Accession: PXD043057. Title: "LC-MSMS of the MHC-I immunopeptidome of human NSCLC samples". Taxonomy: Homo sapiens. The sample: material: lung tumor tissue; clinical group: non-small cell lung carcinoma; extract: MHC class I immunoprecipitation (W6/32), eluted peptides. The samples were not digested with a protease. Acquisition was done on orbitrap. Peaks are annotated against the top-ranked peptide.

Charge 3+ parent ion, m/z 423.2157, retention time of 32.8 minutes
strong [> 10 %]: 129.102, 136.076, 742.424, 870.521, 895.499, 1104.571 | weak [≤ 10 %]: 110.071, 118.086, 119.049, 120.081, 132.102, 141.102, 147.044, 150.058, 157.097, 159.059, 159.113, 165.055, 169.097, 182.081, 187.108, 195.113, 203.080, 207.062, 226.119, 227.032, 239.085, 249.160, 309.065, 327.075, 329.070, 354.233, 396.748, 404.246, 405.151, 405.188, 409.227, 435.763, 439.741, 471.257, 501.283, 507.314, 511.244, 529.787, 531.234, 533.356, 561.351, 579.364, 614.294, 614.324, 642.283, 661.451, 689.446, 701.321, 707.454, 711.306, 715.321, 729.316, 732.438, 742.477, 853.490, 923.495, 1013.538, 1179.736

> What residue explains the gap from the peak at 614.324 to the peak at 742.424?
The interval measures 128.100 and matches lysine (K), residue mass 128.095.

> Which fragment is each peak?
ion	m/z
y1	182.08
y4	614.32
y5	742.42
y6	870.52
y6 2+	435.76
y7 2+	501.28
y8	1104.57
b7	923.50
y6-NH3	853.49
a2	239.09
a7	895.50
int(KRLY)	561.35
imm. Y	136.08

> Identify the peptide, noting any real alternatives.
1. YCMKKRLYY, confident, 99%

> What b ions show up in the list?
b7.

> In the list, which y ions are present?
y1, y4, y5, y6, y7 and y8.